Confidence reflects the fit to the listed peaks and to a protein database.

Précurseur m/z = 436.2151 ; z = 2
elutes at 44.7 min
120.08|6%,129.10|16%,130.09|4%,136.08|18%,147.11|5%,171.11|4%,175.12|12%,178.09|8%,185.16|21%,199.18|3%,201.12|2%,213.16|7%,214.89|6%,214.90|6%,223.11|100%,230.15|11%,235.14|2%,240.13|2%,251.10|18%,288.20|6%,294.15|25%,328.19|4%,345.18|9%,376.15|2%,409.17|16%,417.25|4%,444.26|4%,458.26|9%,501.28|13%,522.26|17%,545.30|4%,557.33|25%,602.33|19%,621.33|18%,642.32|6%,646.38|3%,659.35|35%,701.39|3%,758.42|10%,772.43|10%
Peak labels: 129.10 = y(1)-H2O, 130.09 = y(1)-NH3, 136.08 = immonium Y, 147.11 = y(1), 185.16 = internal VI-CO, 213.16 = internal VI, 223.11 = a(2), 230.15 = y(2)-CH4SO, 251.10 = b(2), 294.15 = y(2), 328.19 = internal VID, 345.18 = y(3)-CH4SO, 376.15 = internal IDM[Oxidation], 409.17 = y(3), 458.26 = y(4)-CH4SO, 522.26 = y(4), 557.33 = y(5)-CH4SO, 621.33 = y(5)
Potential peptides:
* SYVIDM[Oxidation]K 0.99
Chemical formula: C38H62N8O13S; Theoretical neutral mass: 870.4157 Da; Intensity explained: 66%; Source protein: Formate-dependent phosphoribosylglycinamide formyltransferase (purT, B9L865)

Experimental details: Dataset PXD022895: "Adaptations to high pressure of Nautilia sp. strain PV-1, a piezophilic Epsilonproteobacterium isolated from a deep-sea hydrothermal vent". Taxonomy: Nautilia sp. PV-1. The sample: strain: PV-1; material: cells; genome: NZ_CP026530. Digest: trypsin. Mass spectrometer: Q Exactive HF.